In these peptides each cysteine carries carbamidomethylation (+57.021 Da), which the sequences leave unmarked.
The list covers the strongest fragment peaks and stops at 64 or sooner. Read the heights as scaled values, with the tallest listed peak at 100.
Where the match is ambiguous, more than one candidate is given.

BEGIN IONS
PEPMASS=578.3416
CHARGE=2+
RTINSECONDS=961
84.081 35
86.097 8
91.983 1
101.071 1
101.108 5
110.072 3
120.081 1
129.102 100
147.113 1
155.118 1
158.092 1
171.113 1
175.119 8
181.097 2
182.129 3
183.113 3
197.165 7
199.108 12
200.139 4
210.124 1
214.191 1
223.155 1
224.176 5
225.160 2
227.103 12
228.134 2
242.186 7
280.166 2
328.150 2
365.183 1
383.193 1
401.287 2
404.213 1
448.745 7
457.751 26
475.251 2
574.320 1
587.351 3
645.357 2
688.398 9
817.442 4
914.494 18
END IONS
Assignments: 175.12 is y1 +R; 401.29 is y3 +LI; 587.35 is y5 +GE; 688.40 is y6 +T; 817.44 is y7 +E; 914.49 is y8 +P; 457.75 is y8^2; 242.19 is b2 +KL; 158.09 is y1-NH3; 448.75 is y8-H2O^2; 224.18 is b2-H2O; 225.16 is b2-NH3; 101.11 is a1; 214.19 is a2; 328.15 is int(PET); 84.08 is immonium K-NH3; 86.10 is immonium L/I
Top candidate: KLPETGELIR (secure, 99%)
Chemical formula: C51H90N14O16; Calculated mass: 1154.6659 Da; Precursor error: +2.4 ppm; Bonds covered: 6 of 9; From protein: Enoyl-[acyl-carrier-protein] reductase [NADH] (fabV, A0A191W4L6); Taxon: Vibrio anguillarum; Measured neutral mass: 1154.669 Da
Probable second peptide in the scan: QVATLAVAGAEK/2 at m/z 579.33, with 147.11 is y1; 228.13 is b2; 404.21 is y4; 475.25 is y5; 574.32 is y6; 645.36 is y7

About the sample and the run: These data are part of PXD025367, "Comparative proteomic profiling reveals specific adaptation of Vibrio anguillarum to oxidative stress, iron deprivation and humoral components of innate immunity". organism=Vibrio anguillarum. Digest: trypsin. Instrument: Q Exactive, HCD.